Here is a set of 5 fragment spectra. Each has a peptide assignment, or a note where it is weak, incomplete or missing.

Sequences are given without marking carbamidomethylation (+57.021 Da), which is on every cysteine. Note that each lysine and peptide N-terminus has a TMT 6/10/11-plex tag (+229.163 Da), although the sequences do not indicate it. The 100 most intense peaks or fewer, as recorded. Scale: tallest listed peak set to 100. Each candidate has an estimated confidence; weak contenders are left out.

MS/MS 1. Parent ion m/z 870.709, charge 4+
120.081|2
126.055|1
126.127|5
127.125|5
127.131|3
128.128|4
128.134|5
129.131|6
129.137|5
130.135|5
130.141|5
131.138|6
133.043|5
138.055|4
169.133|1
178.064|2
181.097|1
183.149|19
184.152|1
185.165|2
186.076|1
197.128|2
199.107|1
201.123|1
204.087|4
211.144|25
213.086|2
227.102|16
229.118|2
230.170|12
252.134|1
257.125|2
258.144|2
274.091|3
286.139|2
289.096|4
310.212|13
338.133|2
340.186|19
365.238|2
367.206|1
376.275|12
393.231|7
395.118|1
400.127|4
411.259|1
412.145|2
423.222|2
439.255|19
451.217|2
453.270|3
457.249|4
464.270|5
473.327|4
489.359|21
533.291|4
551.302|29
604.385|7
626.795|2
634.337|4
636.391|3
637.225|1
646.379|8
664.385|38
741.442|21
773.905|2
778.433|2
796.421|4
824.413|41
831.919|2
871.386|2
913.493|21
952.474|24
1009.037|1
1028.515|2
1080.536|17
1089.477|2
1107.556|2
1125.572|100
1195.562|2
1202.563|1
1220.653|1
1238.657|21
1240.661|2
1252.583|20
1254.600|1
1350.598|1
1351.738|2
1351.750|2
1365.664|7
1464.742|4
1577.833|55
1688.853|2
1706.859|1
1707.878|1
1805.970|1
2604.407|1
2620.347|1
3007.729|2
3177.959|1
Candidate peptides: no peptide assigned
Measured neutral mass: 3478.807 Da

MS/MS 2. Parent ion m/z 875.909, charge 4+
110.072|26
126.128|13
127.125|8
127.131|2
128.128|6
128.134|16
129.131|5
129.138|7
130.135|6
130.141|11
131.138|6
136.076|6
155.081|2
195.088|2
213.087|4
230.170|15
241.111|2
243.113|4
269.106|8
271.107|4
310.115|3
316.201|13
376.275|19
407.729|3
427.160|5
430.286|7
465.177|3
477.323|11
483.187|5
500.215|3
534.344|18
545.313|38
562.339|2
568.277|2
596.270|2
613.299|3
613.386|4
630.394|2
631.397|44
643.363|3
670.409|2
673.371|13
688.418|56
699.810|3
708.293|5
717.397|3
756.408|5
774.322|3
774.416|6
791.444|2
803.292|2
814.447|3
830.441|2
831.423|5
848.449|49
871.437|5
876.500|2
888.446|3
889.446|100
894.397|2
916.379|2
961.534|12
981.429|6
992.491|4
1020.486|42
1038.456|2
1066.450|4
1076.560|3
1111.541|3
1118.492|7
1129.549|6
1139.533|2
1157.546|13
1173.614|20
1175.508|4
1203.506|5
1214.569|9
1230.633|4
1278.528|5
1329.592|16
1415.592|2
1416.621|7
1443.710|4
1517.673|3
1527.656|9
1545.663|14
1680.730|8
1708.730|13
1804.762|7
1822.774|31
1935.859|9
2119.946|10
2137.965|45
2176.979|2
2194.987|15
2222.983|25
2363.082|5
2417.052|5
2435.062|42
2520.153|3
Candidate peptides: no confident match
Measured neutral mass: 3499.607 Da

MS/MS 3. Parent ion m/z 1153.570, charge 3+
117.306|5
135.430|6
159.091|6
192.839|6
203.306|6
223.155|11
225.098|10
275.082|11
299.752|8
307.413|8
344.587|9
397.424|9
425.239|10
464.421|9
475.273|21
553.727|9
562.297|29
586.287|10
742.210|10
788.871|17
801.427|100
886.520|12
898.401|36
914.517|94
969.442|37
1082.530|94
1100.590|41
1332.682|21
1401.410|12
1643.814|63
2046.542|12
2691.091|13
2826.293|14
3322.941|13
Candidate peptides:
- EM[Oxidation]RSLSEECSLEPVTVAM[Oxidation]AYVYFEK	50%
Measured neutral mass: 3457.688 Da
Interpreted peaks: y5 at 914.517; b17^2+ at 1082.530

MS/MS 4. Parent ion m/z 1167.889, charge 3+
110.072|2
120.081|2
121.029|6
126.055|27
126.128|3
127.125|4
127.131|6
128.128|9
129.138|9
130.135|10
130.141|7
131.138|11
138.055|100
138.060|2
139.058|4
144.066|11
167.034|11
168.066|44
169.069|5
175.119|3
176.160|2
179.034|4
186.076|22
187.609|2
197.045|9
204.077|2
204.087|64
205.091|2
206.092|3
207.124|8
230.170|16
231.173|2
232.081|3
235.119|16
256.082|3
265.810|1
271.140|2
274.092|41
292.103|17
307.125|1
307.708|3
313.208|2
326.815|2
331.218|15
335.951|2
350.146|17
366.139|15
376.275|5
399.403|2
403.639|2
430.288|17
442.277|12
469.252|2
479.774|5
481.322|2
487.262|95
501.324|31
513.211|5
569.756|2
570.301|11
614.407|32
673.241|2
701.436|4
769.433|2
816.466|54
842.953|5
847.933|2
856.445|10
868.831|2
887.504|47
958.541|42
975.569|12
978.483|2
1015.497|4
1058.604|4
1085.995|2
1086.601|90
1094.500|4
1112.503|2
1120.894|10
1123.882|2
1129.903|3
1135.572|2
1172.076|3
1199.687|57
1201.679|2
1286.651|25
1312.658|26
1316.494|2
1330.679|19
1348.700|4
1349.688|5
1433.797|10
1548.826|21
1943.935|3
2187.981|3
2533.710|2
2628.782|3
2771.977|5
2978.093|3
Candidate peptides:
- TVAISDAAQLPHDYCTTPGGTLFSTT[Phospho]PGGTR	85%
Cleavages seen: 15 of 30
Measured neutral mass: 3500.645 Da
Interpreted peaks: imm H at 110.072; imm F at 120.081; reporter at 126.128; reporter at 127.125; reporter at 127.131; reporter at 128.128; reporter at 129.138; reporter at 130.135; reporter at 130.141; reporter at 131.138; y1 at 175.119; int PH-28 at 207.124; intact tag at 230.170; intact tag 13C at 231.173; int PH at 235.119; int AAQ at 271.140; b1 at 331.218; int PHD at 350.146; b2 at 430.288; y5-18 at 469.252; y5 at 487.262; b3 at 501.324; int PHDY at 513.211; y6-98 at 570.301; b4 at 614.407; int PHDYC at 673.241; b5 at 701.436; b6 at 816.466; b14-17^2+ at 847.933; b14^2+ at 856.445; b7 at 887.504; b8 at 958.541; a9 at 1058.604; b9 at 1086.601; b10 at 1199.687; y14-98 at 1330.679; b12 at 1433.797; b13 at 1548.826

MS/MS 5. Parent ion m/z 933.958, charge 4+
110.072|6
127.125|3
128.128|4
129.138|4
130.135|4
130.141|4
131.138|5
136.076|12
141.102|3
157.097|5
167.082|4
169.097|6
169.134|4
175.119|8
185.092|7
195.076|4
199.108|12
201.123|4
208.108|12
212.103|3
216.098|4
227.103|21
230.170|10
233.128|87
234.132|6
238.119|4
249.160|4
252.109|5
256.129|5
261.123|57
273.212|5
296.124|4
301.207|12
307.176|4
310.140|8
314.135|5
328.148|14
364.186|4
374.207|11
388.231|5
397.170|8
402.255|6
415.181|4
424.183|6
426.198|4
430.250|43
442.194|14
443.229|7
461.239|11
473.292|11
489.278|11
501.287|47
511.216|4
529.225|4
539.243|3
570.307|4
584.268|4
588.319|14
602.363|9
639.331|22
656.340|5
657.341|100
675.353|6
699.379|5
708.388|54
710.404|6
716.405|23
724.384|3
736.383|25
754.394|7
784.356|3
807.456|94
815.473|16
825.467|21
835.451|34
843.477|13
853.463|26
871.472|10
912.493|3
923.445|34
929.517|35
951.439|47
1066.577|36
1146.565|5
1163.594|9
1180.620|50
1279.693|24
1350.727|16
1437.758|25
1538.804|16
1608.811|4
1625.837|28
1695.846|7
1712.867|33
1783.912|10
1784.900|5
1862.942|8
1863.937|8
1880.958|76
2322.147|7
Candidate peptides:
- AEASS[Phospho]PVPYLSPETNPASSTSAVNHNVNLTNVR	95%
Cleavages seen: 23 of 32
Measured neutral mass: 3731.803 Da
Interpreted peaks: imm H at 110.072; reporter at 127.125; reporter at 128.128; reporter at 129.138; reporter at 130.135; reporter at 130.141; reporter at 131.138; imm Y at 136.076; int PA-28 at 141.102; int SP-28 at 157.097; int SP-18 at 167.082; int PA at 169.097; y1 at 175.119; int SP at 185.092; int PE-28 at 199.108; int LS at 201.123; int NP at 212.103; int TN at 216.098; int PE at 227.103; intact tag at 230.170; int PY-28 at 233.128; int PY-28 13C at 234.132; int PAS-18 at 238.119; int NH at 252.109; int PAS at 256.129; int PY at 261.123; a1 at 273.212; int SPE-18 at 296.124; b1 at 301.207; int PET-18 at 310.140; int SPE at 314.135; int PET at 328.148; int YLS at 364.186; int PYL at 374.207; y3 at 388.231; a2 at 402.255; int SPET at 415.181; b2 at 430.250; int PETN at 442.194; int PYLS at 461.239; a3 at 473.292; y4 at 489.278; b3 at 501.287; int PETNP at 539.243; b4-18 at 570.307; b4 at 588.319; y5 at 602.363; b5-98 at 657.341; y6-17 at 699.379; y6 at 716.405; b6-98 at 754.394; y7 at 815.473; b7-98 at 853.463; y8-17 at 912.493; a7 at 923.445; y8 at 929.517; b7 at 951.439; y9 at 1066.577; y10-17 at 1163.594; y10 at 1180.620; y11 at 1279.693; y12 at 1350.727; y13 at 1437.758; y14 at 1538.804; y15-17 at 1608.811; y15 at 1625.837; y16-17 at 1695.846; y16 at 1712.867; y17 at 1783.912; y17 13C at 1784.900; y18-18 at 1862.942; y18-18 13C at 1863.937; y18 at 1880.958; y22 at 2322.147

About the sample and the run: The sample originates from Homo sapiens. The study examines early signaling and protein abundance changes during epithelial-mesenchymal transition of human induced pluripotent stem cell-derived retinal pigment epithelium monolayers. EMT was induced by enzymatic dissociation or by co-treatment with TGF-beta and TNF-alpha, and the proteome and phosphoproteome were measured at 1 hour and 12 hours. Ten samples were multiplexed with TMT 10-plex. The peptides result from digestion with trypsin. Mass spectrometer: Q Exactive. The software merged each recognised isotope cluster into one peak at charge 1.